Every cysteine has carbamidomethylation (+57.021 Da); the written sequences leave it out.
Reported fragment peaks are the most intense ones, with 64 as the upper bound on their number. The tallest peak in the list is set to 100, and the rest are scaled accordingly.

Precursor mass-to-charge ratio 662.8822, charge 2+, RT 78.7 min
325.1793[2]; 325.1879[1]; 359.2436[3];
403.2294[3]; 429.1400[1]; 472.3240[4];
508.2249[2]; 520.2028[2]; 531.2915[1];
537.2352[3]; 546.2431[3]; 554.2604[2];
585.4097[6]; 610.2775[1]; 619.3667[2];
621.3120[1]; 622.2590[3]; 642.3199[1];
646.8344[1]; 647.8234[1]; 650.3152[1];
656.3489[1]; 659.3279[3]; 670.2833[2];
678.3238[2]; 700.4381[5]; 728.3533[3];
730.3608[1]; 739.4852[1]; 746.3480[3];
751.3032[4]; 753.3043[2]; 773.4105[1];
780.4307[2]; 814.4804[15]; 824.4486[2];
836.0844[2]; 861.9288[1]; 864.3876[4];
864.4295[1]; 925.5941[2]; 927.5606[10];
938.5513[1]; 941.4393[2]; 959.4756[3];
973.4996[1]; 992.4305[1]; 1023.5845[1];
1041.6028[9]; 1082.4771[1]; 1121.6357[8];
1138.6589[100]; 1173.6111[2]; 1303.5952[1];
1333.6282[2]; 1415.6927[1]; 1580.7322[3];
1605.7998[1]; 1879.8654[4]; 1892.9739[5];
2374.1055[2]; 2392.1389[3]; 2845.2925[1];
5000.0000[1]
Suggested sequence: SVPNINDILALR
Estimated probability: 0.99
Next best: none close
Molecular formula: C58H101N17O18
Explained intensity: 63%
Bonds covered: 9 of 11
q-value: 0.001
Order taken from the database: A10-R12
Peak annotations: 359.2436 -> y3 | 472.3240 -> y4 | 585.4097 -> y5 | 700.4381 -> y6 | 814.4804 -> y7 | 927.5606 -> y8 | 1041.6028 -> y9 | 1138.6589 -> y10 | 619.3667 -> y11 2+ | 1023.5845 -> y9-H2O | 1121.6357 -> y10-NH3 | 325.1879 -> int(PNI) | 554.2604 -> int(PNIND)

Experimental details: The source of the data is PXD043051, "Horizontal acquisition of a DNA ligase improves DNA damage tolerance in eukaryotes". In terms of species, the sample is from Adineta vaga. Sample details: material: whole animal soluble protein extract. Digestion protease: trypsin. The peptides were measured on timsTOF Pro.